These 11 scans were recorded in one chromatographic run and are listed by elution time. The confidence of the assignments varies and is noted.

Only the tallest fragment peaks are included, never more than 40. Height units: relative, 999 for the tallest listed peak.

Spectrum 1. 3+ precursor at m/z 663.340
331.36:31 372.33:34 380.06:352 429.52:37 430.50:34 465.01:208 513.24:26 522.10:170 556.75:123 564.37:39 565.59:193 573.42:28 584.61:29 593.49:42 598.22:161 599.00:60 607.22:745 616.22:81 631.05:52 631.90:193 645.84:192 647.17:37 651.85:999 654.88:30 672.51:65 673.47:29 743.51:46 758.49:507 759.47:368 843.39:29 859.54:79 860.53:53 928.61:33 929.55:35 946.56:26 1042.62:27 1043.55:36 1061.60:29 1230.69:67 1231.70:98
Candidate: (tmt)-SQGAVANANSTPPPYER
Match probability: 99%
Modifications: a TMT 6/10/11-plex tag on the N-terminus; Cleavages seen: 9 of 16
Ions assigned:
* 564.37 = y4
* 331.36 = y5^2
* 758.49 = y6
* 380.06 = y6^2
* 859.54 = y7
* 946.56 = y8
* 573.42 = b4
* 672.51 = b5
* 743.51 = b6
* 928.61 = b8
* 1042.62 = b9
* 522.10 = b9^2
* 565.59 = b10^2
* 1230.69 = b11
* 616.22 = b11^2
* 929.55 = y8-17
* 1043.55 = y9-17
* 607.22 = b11-18^2
* 465.01 = b8^2 or y8-18^2
* 673.47 = b5 13C
* 860.53 = y7 13C

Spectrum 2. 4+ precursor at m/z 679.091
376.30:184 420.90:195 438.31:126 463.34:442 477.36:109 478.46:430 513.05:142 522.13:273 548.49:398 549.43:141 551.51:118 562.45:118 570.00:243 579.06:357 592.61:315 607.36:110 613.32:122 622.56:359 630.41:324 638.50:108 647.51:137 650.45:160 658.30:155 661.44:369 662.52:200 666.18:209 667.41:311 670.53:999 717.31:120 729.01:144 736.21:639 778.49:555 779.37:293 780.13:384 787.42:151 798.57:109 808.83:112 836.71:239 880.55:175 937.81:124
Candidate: (tmt)-AHLSSDDSNSNGDSAQ(deam)VHIATK(tmt)
Match probability: 35%
Could also be: (tmt)-AHLSSDDSNSN(deam)GDSAQVHIATK(tmt) 25%
Ions assigned under the best match:
* 376.30 = y1
* 477.36 = y2
* 548.49 = y3
* 661.44 = y4
* 798.57 = y5
* 650.45 = y10^2
* 736.21 = y12^2
* 836.71 = y14^2
* 937.81 = y16^2
* 438.31 = b2
* 551.51 = b3
* 638.50 = b4
* 420.90 = b6^2
* 478.46 = b7^2
* 579.06 = b9^2
* 622.56 = b10^2
* 808.83 = b14^2
* 549.43 = y3 13C
* 662.52 = y4 13C

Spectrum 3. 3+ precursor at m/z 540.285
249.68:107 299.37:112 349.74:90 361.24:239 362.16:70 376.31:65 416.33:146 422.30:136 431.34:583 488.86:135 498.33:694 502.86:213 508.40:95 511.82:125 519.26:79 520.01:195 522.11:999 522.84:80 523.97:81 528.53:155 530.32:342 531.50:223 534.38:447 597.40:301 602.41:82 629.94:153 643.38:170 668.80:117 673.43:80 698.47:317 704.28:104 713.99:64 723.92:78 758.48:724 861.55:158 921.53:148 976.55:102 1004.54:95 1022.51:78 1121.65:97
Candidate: (tmt)-AN(deam)NIDYTVHSVR
Match probability: 95%
Modifications: a TMT 6/10/11-plex tag on the N-terminus and deamidation on N2; Cleavages seen: 9 of 11
Ions assigned:
* 361.24 = y3
* 498.33 = y4
* 249.68 = y4^2
* 597.40 = y5
* 299.37 = y5^2
* 698.47 = y6
* 349.74 = y6^2
* 861.55 = y7
* 431.34 = y7^2
* 976.55 = y8
* 488.86 = y8^2
* 602.41 = y10^2
* 416.33 = b2
* 530.32 = b3
* 643.38 = b4
* 758.48 = b5
* 921.53 = b6
* 1022.51 = b7
* 511.82 = b7^2
* 1121.65 = b8
* 629.94 = b9^2
* 673.43 = b10^2
* 422.30 = y7-18^2
* 1004.54 = b7-18
* 502.86 = b7-18^2
* 713.99 = b11-18^2
* 534.38 = parent-18^3
* 362.16 = y3 13C

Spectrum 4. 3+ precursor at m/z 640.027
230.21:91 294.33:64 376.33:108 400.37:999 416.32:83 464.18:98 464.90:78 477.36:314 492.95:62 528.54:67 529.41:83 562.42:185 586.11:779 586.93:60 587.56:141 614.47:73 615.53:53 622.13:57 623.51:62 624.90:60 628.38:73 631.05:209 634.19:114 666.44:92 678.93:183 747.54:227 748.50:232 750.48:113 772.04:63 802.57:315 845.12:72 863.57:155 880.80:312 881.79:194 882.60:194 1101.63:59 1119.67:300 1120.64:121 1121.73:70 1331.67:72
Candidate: (tmt)-K(tmt)PN(deam)EGADGQWK(tmt)
Match probability: 65%
Could also be: (tmt)-K(tmt)PNEGADGQ(deam)WK(tmt) 30%
Ions assigned under the best match:
* 376.33 = y1
* 562.42 = y2
* 747.54 = y4
* 1119.67 = y8
* 1331.67 = y10
* 666.44 = y10^2
* 587.56 = b1
* 294.33 = b1^2
* 400.37 = b3^2
* 464.90 = b4^2
* 586.11 = b7^2
* 678.93 = b9^2
* 772.04 = b10^2
* 1101.63 = y8-18
* 634.19 = parent-18^3
* 1120.64 = y8 13C

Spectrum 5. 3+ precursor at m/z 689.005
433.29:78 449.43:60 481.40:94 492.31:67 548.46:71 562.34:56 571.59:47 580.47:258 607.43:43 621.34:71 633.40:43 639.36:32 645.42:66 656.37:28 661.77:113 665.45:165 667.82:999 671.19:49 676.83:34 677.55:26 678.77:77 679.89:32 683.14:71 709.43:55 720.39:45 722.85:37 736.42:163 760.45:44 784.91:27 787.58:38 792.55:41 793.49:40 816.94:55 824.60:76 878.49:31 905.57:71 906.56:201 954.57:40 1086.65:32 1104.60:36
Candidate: (tmt)-FDEN(deam)GLPTHDM(ox)EGK(tmt)
Match probability: 99%
Modifications: a TMT 6/10/11-plex tag on the N-terminus, deamidation on N4, oxidation on M11 and a TMT 6/10/11-plex tag on K14; Cleavages seen: 8 of 13
Ions assigned:
* 433.29 = y2
* 562.34 = y3
* 709.43 = y4
* 481.40 = y6^2
* 580.47 = y8^2
* 665.45 = y10^2
* 722.85 = y11^2
* 787.58 = y12^2
* 492.31 = b2
* 736.42 = b4
* 906.56 = b6
* 1104.60 = b8
* 816.94 = b12^2
* 878.49 = a6

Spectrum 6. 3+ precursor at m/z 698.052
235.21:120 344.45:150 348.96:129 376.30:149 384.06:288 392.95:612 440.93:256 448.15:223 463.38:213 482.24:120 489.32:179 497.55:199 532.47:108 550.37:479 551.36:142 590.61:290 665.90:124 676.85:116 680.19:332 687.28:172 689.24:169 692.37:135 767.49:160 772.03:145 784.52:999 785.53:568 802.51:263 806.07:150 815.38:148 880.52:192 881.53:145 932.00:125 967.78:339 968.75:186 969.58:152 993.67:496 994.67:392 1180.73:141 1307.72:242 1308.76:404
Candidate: (tmt)-HDVDALLWQPHSSK(tmt) at M+1
Match probability: 98%
Modifications: a TMT 6/10/11-plex tag on the N-terminus and a TMT 6/10/11-plex tag on K14; Cleavages seen: 10 of 13
Ions assigned:
* 376.30 = y1
* 463.38 = y2
* 550.37 = y3
* 344.45 = y4^2
* 784.52 = y5
* 392.95 = y5^2
* 482.24 = b2
* 348.96 = b4^2
* 880.52 = b6
* 440.93 = b6^2
* 993.67 = b7
* 497.55 = b7^2
* 590.61 = b8^2
* 1307.72 = b9
* 815.38 = b12^2
* 532.47 = y3-18
* 767.49 = b5 or y5-17
* 551.36 = y3 13C
* 785.53 = y5 13C
* 994.67 = b7 13C

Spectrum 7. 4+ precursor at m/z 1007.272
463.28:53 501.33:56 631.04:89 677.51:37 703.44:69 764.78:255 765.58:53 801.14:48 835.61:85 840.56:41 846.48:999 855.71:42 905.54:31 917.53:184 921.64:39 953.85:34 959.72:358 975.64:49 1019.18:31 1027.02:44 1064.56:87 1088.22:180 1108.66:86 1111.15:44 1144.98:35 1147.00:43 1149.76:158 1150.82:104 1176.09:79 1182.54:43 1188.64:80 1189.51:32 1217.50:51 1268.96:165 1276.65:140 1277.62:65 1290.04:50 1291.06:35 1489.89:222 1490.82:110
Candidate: (tmt)-VGDSDGSSNLDGK(tmt)K(tmt)EDEDPQDGGSLASTLSK(tmt) at M+1
Match probability: 85%
Modifications: a TMT 6/10/11-plex tag on the N-terminus, a TMT 6/10/11-plex tag on K13, a TMT 6/10/11-plex tag on K14 and a TMT 6/10/11-plex tag on K31; Cleavages seen: 9 of 30
Ions assigned:
* 463.28 = y2
* 677.51 = y4
* 835.61 = y6
* 1149.76 = y10
* 1489.89 = y13
* 917.53 = y20^3
* 1108.66 = y26^3
* 501.33 = b3
* 703.44 = b5
* 1276.65 = b11
* 1268.96 = b18^2
* 959.72 = b21^3
* 1064.56 = b25^3
* 1088.22 = b26^3
* 1188.64 = b29^3
* 764.78 = b16^3 or y5
* 1150.82 = y10 13C
* 1277.62 = b11 13C
* 1490.82 = y13 13C

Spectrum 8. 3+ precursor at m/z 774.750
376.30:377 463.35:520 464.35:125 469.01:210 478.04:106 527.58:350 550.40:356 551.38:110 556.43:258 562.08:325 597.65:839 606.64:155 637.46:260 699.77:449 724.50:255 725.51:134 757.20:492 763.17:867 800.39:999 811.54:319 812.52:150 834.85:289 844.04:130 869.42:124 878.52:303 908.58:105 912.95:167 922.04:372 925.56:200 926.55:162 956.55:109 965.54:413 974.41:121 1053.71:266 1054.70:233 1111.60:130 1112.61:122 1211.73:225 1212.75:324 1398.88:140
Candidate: (tmt)-PGTAPTSLVSAWNSSSSSK(tmt)
Match probability: 99%
Modifications: a TMT 6/10/11-plex tag on the N-terminus and a TMT 6/10/11-plex tag on K19; Cleavages seen: 11 of 18
Ions assigned:
* 376.30 = y1
* 463.35 = y2
* 550.40 = y3
* 637.46 = y4
* 724.50 = y5
* 811.54 = y6
* 925.56 = y7
* 1111.60 = y8
* 556.43 = b4
* 478.04 = b8^2
* 1053.71 = b9
* 527.58 = b9^2
* 1211.73 = b11
* 606.64 = b11^2
* 699.77 = b12^2
* 800.39 = b14^2
* 974.41 = b18^2
* 908.58 = y7-17
* 562.08 = b10-18^2
* 597.65 = b11-18^2
* 464.35 = y2 13C
* 551.38 = y3 13C
* 725.51 = y5 13C
* 812.52 = y6 13C

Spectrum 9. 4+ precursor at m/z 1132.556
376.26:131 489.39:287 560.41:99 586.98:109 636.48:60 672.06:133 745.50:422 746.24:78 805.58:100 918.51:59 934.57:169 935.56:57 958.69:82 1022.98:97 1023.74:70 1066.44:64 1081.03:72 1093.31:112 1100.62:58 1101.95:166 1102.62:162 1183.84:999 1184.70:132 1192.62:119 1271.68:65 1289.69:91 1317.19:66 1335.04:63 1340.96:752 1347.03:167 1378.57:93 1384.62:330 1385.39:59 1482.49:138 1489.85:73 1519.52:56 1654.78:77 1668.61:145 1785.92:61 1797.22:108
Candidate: (tmt)-SNHQEFEAVAM(ox)PESLESAYPEGSQVGSEVGTVEGSTALK(tmt) at M+1
Match probability: 90%
Modifications: a TMT 6/10/11-plex tag on the N-terminus, oxidation on M11 and a TMT 6/10/11-plex tag on K39; Cleavages seen: 16 of 38
Ions assigned:
* 376.26 = y1
* 489.39 = y2
* 560.41 = y3
* 805.58 = y6
* 934.57 = y7
* 1081.03 = y20^2
* 1519.52 = y28^2
* 586.98 = b8^2
* 1271.68 = b9
* 636.48 = b9^2
* 672.06 = b10^2
* 745.50 = b11^2
* 958.69 = b15^2
* 1022.98 = b16^2
* 1066.44 = b17^2
* 1101.95 = b18^2
* 1183.84 = b19^2
* 1482.49 = b25^2
* 1668.61 = b29^2
* 1797.22 = b32^2
* 1785.92 = b14-17
* 935.56 = y7 13C

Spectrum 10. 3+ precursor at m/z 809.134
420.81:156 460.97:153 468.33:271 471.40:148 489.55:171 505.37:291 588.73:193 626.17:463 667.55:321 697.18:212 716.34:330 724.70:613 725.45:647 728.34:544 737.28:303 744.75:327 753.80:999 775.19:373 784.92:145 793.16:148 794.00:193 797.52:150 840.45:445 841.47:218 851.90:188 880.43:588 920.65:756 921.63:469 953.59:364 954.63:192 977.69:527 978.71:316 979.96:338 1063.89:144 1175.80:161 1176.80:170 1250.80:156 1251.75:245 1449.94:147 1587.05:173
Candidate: (tmt)-VAAPVGPVGPTPTVLPM(ox)GAPVPR
Match probability: 90%
Modifications: a TMT 6/10/11-plex tag on the N-terminus and oxidation on M17; Cleavages seen: 9 of 22
Ions assigned:
* 468.33 = y4
* 840.45 = y8
* 420.81 = y8^2
* 953.59 = y9
* 1250.80 = y12
* 626.17 = y12^2
* 753.80 = y15^2
* 851.90 = y17^2
* 880.43 = y18^2
* 471.40 = b3
* 667.55 = b5
* 920.65 = b8
* 460.97 = b8^2
* 977.69 = b9
* 489.55 = b9^2
* 1175.80 = b11
* 588.73 = b11^2
* 737.28 = b14^2
* 979.96 = b19^2
* 724.70 = y14^2 or b6
* 841.47 = y8 13C
* 921.63 = b8 13C
* 954.63 = y9 13C
* 978.71 = b9 13C

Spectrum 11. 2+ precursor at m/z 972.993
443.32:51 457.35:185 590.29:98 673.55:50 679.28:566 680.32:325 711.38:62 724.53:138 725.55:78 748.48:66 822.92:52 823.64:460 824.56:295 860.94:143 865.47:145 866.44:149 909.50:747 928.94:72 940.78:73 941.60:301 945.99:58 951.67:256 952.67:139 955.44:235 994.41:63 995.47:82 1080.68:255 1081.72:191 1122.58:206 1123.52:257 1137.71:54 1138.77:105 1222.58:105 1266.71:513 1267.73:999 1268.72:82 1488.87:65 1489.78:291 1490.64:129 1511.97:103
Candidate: (tmt)-NLPGLVQEGEPFSEEA
Match probability: 90%
Modifications: a TMT 6/10/11-plex tag on the N-terminus; Cleavages seen: 7 of 15
Ions assigned:
* 679.28 = y6
* 865.47 = y8
* 994.41 = y9
* 1122.58 = y10
* 1488.87 = y14
* 457.35 = b2
* 724.53 = b5
* 823.64 = b6
* 951.67 = b7
* 1080.68 = b8
* 1137.71 = b9
* 1266.71 = b10
* 680.32 = y6 13C
* 725.55 = b5 13C
* 824.56 = b6 13C
* 952.67 = b7 13C
* 1081.72 = b8 13C

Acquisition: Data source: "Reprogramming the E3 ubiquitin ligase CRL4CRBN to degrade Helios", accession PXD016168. Species: Homo sapiens. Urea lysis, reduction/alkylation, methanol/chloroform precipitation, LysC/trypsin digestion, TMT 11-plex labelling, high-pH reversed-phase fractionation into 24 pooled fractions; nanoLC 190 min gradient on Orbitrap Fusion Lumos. The sample: run type: fraction series; strain: Jurkat; material: cells; health: T-cell acute lymphoblastic leukemia cell line; time: 4 hours; tmt channels: vehicle (DMSO) x3, ALV1 1 µM, ALV2 1 µM; fraction: 13. Protease for the digest: trypsin. Which instrument and fragmentation? Orbitrap Fusion Lumos and CID. MS2 resolution: low (0.5 m/z tolerance).